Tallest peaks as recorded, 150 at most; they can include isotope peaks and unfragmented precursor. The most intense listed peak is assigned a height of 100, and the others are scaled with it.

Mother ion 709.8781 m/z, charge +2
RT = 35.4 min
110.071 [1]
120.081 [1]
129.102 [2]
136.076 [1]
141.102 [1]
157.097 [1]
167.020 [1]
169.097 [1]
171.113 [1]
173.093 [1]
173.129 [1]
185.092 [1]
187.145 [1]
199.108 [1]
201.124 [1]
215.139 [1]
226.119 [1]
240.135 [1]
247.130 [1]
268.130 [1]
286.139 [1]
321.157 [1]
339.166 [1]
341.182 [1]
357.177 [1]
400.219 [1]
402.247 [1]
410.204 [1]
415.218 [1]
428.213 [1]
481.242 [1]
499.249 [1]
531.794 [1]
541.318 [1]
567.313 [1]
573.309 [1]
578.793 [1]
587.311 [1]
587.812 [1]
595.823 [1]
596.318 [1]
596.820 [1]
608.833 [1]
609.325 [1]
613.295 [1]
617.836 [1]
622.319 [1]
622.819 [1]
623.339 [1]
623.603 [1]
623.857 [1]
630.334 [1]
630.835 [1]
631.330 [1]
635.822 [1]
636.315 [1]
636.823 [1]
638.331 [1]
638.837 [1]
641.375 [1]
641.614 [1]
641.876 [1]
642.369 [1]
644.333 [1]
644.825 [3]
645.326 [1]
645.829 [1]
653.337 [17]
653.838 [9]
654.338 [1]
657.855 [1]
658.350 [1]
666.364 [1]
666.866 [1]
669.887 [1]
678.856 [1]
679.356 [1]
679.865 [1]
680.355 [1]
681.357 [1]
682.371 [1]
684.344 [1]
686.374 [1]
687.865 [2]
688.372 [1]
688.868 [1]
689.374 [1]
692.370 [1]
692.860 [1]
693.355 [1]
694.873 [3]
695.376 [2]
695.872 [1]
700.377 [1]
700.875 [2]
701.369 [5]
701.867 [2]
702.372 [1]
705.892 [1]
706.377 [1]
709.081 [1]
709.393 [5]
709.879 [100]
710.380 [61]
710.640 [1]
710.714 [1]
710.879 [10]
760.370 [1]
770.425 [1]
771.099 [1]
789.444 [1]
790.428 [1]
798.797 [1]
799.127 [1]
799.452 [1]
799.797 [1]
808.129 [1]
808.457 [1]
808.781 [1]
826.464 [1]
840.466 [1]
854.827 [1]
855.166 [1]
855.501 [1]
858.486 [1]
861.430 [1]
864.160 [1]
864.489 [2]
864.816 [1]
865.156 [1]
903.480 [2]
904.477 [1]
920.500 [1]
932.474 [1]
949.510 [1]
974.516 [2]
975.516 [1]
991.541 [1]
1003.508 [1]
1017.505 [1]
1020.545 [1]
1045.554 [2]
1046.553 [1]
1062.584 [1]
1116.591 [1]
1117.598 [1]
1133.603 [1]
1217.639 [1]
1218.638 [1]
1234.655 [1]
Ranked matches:
  SPTAAANFTRRNL (99%)
Modified residues: none
Calculated mass: 1417.7426 Da
Intensity explained: 71%
Backbone bonds with an ion: 11 of 12
Observed mass: 1417.742 Da
Ions assigned: 709.879 = parent++, 710.380 = parent++ iso1, 710.879 = parent++ iso2, 701.369 = parent-NH3++, 700.875 = parent-H2O++, 974.516 = y8-NH3+, 701.867 = parent-NH3++ iso1, 1045.554 = y9-NH3+, 903.480 = y7-NH3+, 1116.591 = y10-NH3+, 644.333 = b12++, 1217.639 = y11-NH3+, 185.092 = b2+, 157.097 = a2+, 428.213 = b5+, 587.311 = b11++, 666.364 = y12++, 1046.553 = y9-NH3+ iso1, 339.166 = b4-H2O+, 975.516 = y8-NH3+ iso1, 357.177 = b4+, 789.444 = y6-NH3+, 904.477 = y7-NH3+ iso1, 1117.598 = y10-NH3+ iso1, 286.139 = b3+, 642.369 = y5-NH3+, 268.130 = b3-H2O+, 402.247 = y3+, 1218.638 = y11-NH3+ iso1, 702.372 = parent-NH3++ iso2, 1062.584 = y9+, 1017.505 = b10+, 991.541 = y8+, 666.866 = y12++ iso1, 567.313 = y10++, 410.204 = b5-H2O+, 587.812 = b11++ iso1, 657.855 = y12-NH3++, 120.081 = Imm-F, 641.375 = y5-H2O+, 499.249 = b6+, 635.822 = b12-NH3++, 400.219 = a5+, 613.295 = b7+, 609.325 = y11-NH3++, 1133.603 = y10+, 481.242 = b6-H2O+, 1234.655 = y11+, 920.500 = y7+, 608.833 = y11-H2O++, 341.182 = internal-PTAA, 760.370 = b8+, 541.318 = y4-NH3+, 531.794 = y9++, 617.836 = y11++, 578.793 = b11-NH3++

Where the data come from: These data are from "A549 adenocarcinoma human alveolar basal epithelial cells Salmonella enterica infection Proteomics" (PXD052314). The study covers Escherichia coli and Homo sapiens. The sample: strain: A549; material: cells. Which protease was used? None; the peptides were measured undigested. Spectra were acquired by HCD fragmentation; the instrument was Orbitrap Exploris 480.